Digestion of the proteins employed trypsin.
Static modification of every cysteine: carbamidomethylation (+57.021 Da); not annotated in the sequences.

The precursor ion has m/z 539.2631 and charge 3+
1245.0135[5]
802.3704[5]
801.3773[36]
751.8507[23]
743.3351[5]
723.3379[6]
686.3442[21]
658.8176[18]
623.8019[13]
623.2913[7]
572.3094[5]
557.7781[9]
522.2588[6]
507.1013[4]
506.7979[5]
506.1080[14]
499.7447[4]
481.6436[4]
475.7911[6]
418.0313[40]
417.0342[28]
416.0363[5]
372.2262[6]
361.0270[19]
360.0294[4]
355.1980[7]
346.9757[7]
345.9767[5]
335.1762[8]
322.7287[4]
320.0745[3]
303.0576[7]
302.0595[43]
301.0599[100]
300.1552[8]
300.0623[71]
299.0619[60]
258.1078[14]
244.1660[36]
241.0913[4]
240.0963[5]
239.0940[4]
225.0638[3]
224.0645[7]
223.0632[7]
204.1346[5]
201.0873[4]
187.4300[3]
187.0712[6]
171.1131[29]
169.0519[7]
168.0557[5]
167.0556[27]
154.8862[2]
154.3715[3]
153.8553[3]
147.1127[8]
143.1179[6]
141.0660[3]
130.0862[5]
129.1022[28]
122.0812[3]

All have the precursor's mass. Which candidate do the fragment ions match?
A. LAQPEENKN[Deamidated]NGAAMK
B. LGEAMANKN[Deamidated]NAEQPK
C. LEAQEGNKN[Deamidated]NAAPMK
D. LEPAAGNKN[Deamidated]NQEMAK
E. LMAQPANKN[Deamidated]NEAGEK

B: LGEAMANKN[Deamidated]NAEQPK. The counts of b and y ions that match are 2 for A, 14 for B, 2 for C, 2 for D and 2 for E.

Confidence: high, 90%
Peak assignments: 129.1022 y1-H2O+, 130.0862 y1-NH3+, 143.1179 a2+, 147.1127 y1+, 171.1131 b2+, 240.0963 GEA-H2O internal, 244.1660 y2+, 258.1078 GEA internal, 300.1552 b3+, 355.1980 y3-NH3+, 372.2262 y3+, 522.2588 y9++, 557.7781 y10++, 572.3094 y5+, 623.2913 y11++, 658.8176 y12++, 686.3442 y6+, 723.3379 y13++, 743.3351 y14-NH3++, 751.8507 y14++, 801.3773 y7+